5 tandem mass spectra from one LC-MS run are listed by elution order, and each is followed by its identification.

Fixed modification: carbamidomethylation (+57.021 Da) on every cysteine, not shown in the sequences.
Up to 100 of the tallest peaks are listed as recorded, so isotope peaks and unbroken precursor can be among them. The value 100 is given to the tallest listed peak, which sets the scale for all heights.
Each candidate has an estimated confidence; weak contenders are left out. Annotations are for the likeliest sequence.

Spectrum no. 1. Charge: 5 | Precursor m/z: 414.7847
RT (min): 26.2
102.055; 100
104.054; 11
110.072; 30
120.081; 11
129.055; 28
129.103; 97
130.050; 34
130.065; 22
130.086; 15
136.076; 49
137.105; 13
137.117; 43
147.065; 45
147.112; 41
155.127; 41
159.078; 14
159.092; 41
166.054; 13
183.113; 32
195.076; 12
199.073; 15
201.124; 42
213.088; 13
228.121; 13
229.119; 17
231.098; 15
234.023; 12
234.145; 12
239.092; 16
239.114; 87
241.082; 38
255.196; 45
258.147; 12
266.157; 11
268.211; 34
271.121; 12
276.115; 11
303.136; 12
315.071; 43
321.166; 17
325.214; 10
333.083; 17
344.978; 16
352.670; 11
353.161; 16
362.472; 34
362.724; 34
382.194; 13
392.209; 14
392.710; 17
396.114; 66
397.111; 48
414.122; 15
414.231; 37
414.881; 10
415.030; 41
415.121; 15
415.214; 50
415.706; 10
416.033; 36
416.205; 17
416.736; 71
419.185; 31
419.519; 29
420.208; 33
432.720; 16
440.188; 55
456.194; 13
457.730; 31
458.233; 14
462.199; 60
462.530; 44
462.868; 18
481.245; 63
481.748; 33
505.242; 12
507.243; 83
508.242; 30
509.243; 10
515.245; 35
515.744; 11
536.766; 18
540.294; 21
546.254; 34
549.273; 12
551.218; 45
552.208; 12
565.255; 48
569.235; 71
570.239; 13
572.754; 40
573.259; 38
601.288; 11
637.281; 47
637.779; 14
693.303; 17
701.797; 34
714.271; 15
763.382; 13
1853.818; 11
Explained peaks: [(147.112, "y1 +K"), (540.294, "y4 +HQQ"), (392.209, "y6^2 +DK"), (457.730, "y7^2 +M"), (515.245, "y8^2 +D"), (572.754, "y9^2 +D"), (637.281, "y10^2 +E"), (701.797, "y11^2 +E"), (239.114, "b2 +TH"), (353.161, "b3 +N"), (440.188, "b4 +S"), (569.235, "b5 +E"), (129.103, "y1-H2O"), (130.086, "y1-NH3"), (258.147, "y2-NH3"), (551.218, "b5-H2O"), (552.208, "b5-NH3"), (276.115, "b5-H2O^2"), (102.055, "immonium E"), (104.054, "immonium M"), (110.072, "immonium H"), (458.233, "y7^2+i"), (515.744, "y8^2+i"), (570.239, "b5+i"), (573.259, "y9^2+i"), (637.779, "y10^2+i")]
Best candidate: THNSEVEEDDMDKHQQK [almost certain]
Intensity explained: 32%; Protein: Protein jagged-1 (JAG1, P78504); Location: 1151-1167; Protein's organism: Homo sapiens; Precursor neutral mass: 2068.887 Da; Residues whose order the peaks leave open: T1-H2, D12-K13, H14-Q16

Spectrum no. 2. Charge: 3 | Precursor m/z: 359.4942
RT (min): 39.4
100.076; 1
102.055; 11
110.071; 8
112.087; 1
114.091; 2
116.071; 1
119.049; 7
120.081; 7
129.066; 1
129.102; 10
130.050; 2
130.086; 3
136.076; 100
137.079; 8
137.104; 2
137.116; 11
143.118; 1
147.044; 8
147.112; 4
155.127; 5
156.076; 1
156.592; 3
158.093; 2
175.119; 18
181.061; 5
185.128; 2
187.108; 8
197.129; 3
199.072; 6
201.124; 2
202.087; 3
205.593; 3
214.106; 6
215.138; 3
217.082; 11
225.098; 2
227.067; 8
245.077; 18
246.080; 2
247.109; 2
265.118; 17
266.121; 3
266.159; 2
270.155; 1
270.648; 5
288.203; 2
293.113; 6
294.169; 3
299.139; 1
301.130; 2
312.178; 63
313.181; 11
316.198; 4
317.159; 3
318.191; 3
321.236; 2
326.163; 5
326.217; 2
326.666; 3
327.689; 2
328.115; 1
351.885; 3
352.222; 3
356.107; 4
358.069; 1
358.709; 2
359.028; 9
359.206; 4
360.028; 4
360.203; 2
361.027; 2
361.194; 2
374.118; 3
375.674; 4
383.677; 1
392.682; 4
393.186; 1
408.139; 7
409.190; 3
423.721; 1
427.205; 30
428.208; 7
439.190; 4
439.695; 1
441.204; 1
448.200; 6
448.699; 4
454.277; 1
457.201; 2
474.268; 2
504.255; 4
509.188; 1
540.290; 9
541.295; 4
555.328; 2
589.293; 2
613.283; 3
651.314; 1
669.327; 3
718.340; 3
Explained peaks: [(175.119, "y1 +R"), (312.178, "y2 +H"), (156.592, "y2^2"), (427.205, "y3 +N[Deamidated]"), (214.106, "y3^2"), (540.290, "y4 +I"), (270.648, "y4^2"), (669.327, "y5 +E"), (392.682, "y6^2 +D"), (457.201, "y7^2 +E"), (293.113, "b2 +YE"), (408.139, "b3 +D"), (158.093, "y1-NH3"), (294.169, "y2-H2O"), (409.190, "y3-H2O"), (205.593, "y3-NH3^2"), (651.314, "y5-H2O"), (326.163, "y5-H2O^2"), (383.677, "y6-H2O^2"), (448.200, "y7-H2O^2"), (265.118, "a2"), (217.082, "internal ED-CO"), (227.067, "internal ED-H2O"), (245.077, "internal ED"), (356.107, "internal EDE-H2O"), (374.118, "internal EDE"), (102.055, "immonium E"), (110.071, "immonium H"), (112.087, "immonium R-NH3"), (136.076, "immonium Y"), (137.079, "immonium Y+i"), (246.080, "internal ED+i"), (266.121, "a2+i"), (313.181, "y2+i"), (326.666, "y5-H2O^2+i"), (393.186, "y6^2+i"), (428.208, "y3+i"), (448.699, "y7-H2O^2+i"), (541.295, "y4+i")]
Best candidate: YEDEIN[Deamidated]HR [almost certain]
Intensity explained: 68%; Protein: Keratin, type II cytoskeletal 7 (KRT7, P08729); Location: 180-187; Protein's organism: Homo sapiens; Precursor neutral mass: 1075.461 Da; Residues whose order the peaks leave open: none

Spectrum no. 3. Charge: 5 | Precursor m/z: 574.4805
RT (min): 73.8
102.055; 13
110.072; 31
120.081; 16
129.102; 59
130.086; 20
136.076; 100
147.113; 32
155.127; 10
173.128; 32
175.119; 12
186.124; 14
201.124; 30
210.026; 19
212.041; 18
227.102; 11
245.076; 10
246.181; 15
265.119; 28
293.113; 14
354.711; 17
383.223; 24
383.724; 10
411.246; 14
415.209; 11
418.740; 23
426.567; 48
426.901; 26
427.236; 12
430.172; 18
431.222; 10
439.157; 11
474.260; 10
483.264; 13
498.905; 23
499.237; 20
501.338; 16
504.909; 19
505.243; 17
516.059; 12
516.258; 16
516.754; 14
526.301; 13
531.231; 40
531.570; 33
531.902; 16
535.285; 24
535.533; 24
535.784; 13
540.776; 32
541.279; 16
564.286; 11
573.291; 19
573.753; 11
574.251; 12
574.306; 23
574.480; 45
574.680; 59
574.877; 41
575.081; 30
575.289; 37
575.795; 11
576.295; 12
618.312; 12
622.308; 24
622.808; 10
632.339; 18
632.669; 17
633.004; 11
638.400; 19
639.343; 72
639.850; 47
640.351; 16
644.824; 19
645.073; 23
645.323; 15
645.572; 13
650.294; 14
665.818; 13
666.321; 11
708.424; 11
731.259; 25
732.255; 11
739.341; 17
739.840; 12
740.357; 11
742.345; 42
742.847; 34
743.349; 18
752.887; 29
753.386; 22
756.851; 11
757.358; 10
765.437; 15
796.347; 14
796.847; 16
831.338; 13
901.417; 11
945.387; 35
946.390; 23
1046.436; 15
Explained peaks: [(147.113, "y1 +K"), (501.338, "y5"), (638.400, "y6 +H"), (526.301, "y10^2"), (639.343, "y12^2 +PE"), (426.567, "y12^3"), (632.339, "y18^3"), (516.059, "y24^5"), (293.113, "b2 +YE"), (430.172, "b3 +H"), (731.259, "b6 +AN[Deamidated]D"), (796.347, "b14^2"), (531.231, "b14^3"), (129.102, "y1-H2O"), (130.086, "y1-NH3"), (265.119, "a2"), (574.480, "parent^5"), (439.157, "internal HAN[Deamidated]D"), (102.055, "immonium E"), (110.072, "immonium H"), (136.076, "immonium Y"), (426.901, "y12^3+i"), (427.236, "y12^3+2i"), (516.258, "y24^5+i"), (531.570, "b14^3+i"), (531.902, "b14^3+2i"), (574.680, "parent^5+i"), (574.877, "parent^5+2i"), (575.081, "parent^5+3i"), (632.669, "y18^3+i"), (633.004, "y18^3+2i"), (639.850, "y12^2+i"), (640.351, "y12^2+2i"), (796.847, "b14^2+i")]
Best candidate: YEHAN[Deamidated]DDKSSLKSDPEGENIHAGLLK [almost certain]
Intensity explained: 46%; Protein: Pyridoxal-dependent decarboxylase domain-containing protein 1 (PDXDC1, Q6P996); Location: 525-550; Protein's organism: Homo sapiens; Precursor neutral mass: 2867.366 Da; Residues whose order the peaks leave open: Y1-E2, A4-D6, D7-K8, S9-D14, P15-E16, G17-I20, A22-L25

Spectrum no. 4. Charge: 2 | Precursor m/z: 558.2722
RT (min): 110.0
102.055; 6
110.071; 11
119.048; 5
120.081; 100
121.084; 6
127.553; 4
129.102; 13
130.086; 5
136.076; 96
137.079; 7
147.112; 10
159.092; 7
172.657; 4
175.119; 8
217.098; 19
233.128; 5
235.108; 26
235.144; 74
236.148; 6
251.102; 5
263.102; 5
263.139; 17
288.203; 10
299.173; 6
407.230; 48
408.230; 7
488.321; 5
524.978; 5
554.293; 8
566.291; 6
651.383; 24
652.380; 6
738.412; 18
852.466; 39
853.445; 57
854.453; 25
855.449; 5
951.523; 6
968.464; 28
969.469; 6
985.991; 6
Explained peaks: [(175.119, "y1 +R"), (288.203, "y2 +L"), (488.321, "y4 +SL"), (651.383, "y5 +Y"), (738.412, "y6 +S"), (853.445, "y7 +N[Deamidated]"), (968.464, "y8 +D"), (263.102, "b2 +FD"), (235.108, "a2"), (251.102, "internal SY"), (120.081, "immonium F"), (136.076, "immonium Y"), (121.084, "immonium F+i"), (137.079, "immonium Y+i"), (854.453, "y7+i"), (855.449, "y7+2i"), (969.469, "y8+i")]
Best candidate: FDN[Deamidated]SYSLLR [almost certain]
Intensity explained: 57%; Protein: Protein TMED8 (TMED8, Q6PL24); Location: 305-313; Protein's organism: Homo sapiens; Precursor neutral mass: 1114.530 Da; Residues whose order the peaks leave open: S6-L7

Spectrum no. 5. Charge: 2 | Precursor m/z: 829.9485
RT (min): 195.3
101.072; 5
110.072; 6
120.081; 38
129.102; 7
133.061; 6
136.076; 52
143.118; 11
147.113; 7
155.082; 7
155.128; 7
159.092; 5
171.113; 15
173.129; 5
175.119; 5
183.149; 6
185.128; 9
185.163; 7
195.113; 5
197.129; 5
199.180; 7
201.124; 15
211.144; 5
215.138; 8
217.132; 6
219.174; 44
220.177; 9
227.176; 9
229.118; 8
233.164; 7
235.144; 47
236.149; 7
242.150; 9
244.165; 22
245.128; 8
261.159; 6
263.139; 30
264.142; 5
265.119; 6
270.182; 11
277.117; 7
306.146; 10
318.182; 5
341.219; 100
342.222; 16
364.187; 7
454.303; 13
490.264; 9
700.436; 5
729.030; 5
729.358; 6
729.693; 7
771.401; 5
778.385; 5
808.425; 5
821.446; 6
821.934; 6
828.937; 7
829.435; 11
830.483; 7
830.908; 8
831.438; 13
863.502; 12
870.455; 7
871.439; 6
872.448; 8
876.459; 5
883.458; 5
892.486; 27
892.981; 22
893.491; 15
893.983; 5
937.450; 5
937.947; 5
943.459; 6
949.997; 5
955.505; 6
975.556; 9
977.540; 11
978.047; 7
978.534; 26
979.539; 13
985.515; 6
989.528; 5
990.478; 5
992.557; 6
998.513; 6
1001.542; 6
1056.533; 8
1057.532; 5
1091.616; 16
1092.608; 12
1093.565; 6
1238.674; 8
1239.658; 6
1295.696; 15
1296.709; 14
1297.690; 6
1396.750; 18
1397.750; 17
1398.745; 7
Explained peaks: [(147.113, "y1 +K"), (244.165, "y2 +P"), (341.219, "y3 +P"), (454.303, "y4 +L"), (700.436, "y6 +FV"), (863.502, "y7 +Y"), (978.534, "y8 +D"), (1091.616, "y9 +L"), (1238.674, "y10 +F"), (1295.696, "y11 +G"), (1396.750, "y12 +T"), (263.139, "b2 +VY"), (364.187, "b3 +T"), (129.102, "y1-H2O"), (771.401, "y13-H2O^2"), (245.128, "b2-H2O"), (235.144, "a2"), (183.149, "internal LP-CO"), (195.113, "internal PP"), (201.124, "internal LD-CO"), (211.144, "internal LP"), (229.118, "internal LD"), (233.164, "internal FL-CO"), (261.159, "internal FL"), (265.119, "internal YT"), (306.146, "internal TGF"), (318.182, "internal GFL"), (120.081, "immonium F"), (136.076, "immonium Y"), (236.149, "a2+i"), (264.142, "b2+i"), (342.222, "y3+i"), (979.539, "y8+i"), (1296.709, "y11+i"), (1397.750, "y12+i"), (1398.745, "y12+2i")]
Best candidate: VYTGFLDYFVLPPK [almost certain]
Intensity explained: 53%; Protein: Transmembrane protein 131 (TMEM131, Q92545); Location: 533-546; Protein's organism: Homo sapiens; Precursor neutral mass: 1657.882 Da; Residues whose order the peaks leave open: V1-Y2, F9-V10

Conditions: Source species: Homo sapiens. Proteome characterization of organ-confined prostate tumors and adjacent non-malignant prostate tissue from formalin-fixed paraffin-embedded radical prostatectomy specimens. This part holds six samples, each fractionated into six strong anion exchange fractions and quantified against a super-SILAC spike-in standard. Sample conditions: material: prostate tissue, FFPE radical prostatectomy; extract: whole cell protein extract, FASP digest; method: super-SILAC spike-in, SAX fractionation, Q Exactive. Enzyme: trypsin. Fragmentation by HCD.